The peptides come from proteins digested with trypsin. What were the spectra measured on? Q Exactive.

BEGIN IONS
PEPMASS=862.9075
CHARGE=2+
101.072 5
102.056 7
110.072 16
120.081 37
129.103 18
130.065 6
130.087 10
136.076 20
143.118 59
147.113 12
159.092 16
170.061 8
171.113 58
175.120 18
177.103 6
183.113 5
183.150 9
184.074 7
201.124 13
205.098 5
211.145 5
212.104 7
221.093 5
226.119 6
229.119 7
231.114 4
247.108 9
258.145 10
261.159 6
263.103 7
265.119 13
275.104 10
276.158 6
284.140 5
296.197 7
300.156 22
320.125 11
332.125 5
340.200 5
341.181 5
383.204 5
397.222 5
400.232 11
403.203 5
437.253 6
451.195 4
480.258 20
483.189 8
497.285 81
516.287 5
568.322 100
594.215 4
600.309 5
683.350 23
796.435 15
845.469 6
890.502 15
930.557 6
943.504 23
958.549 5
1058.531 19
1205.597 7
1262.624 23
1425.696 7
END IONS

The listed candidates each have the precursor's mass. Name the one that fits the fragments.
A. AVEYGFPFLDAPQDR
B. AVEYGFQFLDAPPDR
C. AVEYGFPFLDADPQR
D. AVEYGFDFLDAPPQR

It is D, AVEYGFDFLDAPPQR. Count of matched b and y ions: 7 for A, 7 for B, 8 for C and 13 for D.

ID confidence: 90%
Identified fragments: imm Q = 101.07; imm E = 102.06; imm F = 120.08; imm Y = 136.08; a(2) = 143.12; b(2) = 171.11; y(1) = 175.12; int. GF-CO = 177.10; int. VE-CO = 201.12; int. GF = 205.10; int. YG = 221.09; int. PQ = 226.12; int. VE = 229.12; int. FL = 261.16; int. FD = 263.10; b(3) = 300.16; int. GFD = 320.13; y(3)-NH3 = 383.20; y(3) = 400.23; y(4)-NH3 = 480.26; int. YGFD = 483.19; y(4) = 497.29; y(5) = 568.32; y(6) = 683.35; y(7) = 796.44; y(8) = 943.50; y(9) = 1058.53; y(10) = 1205.60; y(11) = 1262.62; y(12) = 1425.70